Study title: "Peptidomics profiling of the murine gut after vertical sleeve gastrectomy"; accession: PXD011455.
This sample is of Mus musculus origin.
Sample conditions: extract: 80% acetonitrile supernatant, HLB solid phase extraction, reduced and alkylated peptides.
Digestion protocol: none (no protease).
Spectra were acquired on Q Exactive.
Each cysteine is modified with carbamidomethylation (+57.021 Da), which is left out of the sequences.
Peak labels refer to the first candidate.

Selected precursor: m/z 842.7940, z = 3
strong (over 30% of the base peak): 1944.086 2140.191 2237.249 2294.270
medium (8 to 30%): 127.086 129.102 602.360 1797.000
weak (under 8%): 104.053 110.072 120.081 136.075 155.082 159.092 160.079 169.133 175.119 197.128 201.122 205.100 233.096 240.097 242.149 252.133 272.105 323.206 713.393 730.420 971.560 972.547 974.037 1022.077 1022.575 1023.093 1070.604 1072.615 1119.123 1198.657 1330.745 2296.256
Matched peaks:
  175.119 y1
  602.360 y6
  730.420 y7
  971.560 y10
  1330.745 y13
  1797.000 y17
  1944.086 y18
  972.547 y18^2
  1022.077 y19^2
  2140.191 y20
  1070.604 y20^2
  2237.249 y21
  1119.123 y21^2
  2294.270 y22
  233.096 b2
  713.393 y7-NH3
  272.105 b3-H2O
  205.100 a2
  127.086 int(GP-CO)
  155.082 int(GP)
  169.133 int(PV-CO)
  197.128 int(PV)
  201.122 int(TV)
  242.149 int(LQ)
  252.133 int(GPP)
  104.053 imm(M)
  120.081 imm(F)
  136.075 imm(Y)
  1022.575 y19^2 iso1
Ranking:
#1 MTGPPVFNPRVPYVGALQGGLTVR, 90%
Modified residues: none; Molecular formula: C115H184N32O30S; Precursor mass error: +1.0 ppm; Matched intensity: 86%; Bonds covered: 11 of 23; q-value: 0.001; Protein match: Galectin-4 (Lgals4, Q8K419)